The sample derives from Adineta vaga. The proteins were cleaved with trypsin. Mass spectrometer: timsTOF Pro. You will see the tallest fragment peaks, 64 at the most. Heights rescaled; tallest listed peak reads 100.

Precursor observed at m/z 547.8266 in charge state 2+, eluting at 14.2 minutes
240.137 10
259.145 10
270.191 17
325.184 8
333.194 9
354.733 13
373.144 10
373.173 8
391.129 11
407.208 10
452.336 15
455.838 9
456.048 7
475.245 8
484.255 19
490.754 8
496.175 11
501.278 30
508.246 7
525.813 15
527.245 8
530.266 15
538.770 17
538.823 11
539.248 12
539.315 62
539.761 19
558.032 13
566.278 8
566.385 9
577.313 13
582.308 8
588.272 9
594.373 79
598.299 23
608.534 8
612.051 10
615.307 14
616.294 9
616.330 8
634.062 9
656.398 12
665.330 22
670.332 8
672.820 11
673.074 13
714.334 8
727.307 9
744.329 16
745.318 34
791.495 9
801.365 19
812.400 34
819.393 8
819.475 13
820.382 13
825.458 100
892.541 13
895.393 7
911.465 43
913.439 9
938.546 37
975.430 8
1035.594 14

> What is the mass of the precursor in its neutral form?
Using (m/z − 1.00728) × 2, the mass is 1093.639 Da.

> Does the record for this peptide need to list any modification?
No, nothing to report.

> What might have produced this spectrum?
RIPLNPQTR, 0.95

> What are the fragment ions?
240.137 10 ?
259.145 10 y2-17
270.191 17 b2
325.184 8 ?
333.194 9 ?
354.733 13 ?
373.144 10 ?
373.173 8 ?
391.129 11 ?
407.208 10 ?
452.336 15 ?
455.838 9 ?
456.048 7 ?
475.245 8 ?
484.255 19 y4-17
490.754 8 ?
496.175 11 ?
501.278 30 y4
508.246 7 ?
525.813 15 ?
527.245 8 ?
530.266 15 ?
538.770 17 ?
538.823 11 precursor-18^2+
539.248 12 ?
539.315 62 precursor-17^2+
539.761 19 ?
558.032 13 ?
566.278 8 ?
566.385 9 ?
577.313 13 ?
582.308 8 ?
588.272 9 ?
594.373 79 b5
598.299 23 y5-17
608.534 8 ?
612.051 10 ?
615.307 14 ?
616.294 9 ?
616.330 8 ?
634.062 9 ?
656.398 12 ?
665.330 22 ?
670.332 8 ?
672.820 11 ?
673.074 13 ?
714.334 8 ?
727.307 9 ?
744.329 16 ?
745.318 34 ?
791.495 9 ?
801.365 19 ?
812.400 34 ?
819.393 8 ?
819.475 13 b7
820.382 13 ?
825.458 100 y7
892.541 13 ?
895.393 7 ?
911.465 43 ?
913.439 9 ?
938.546 37 y8
975.430 8 ?
1035.594 14 ?

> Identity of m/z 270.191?
Assignment for m/z 270.191: b2, i.e. the first 2 residues (RI), charge 1+.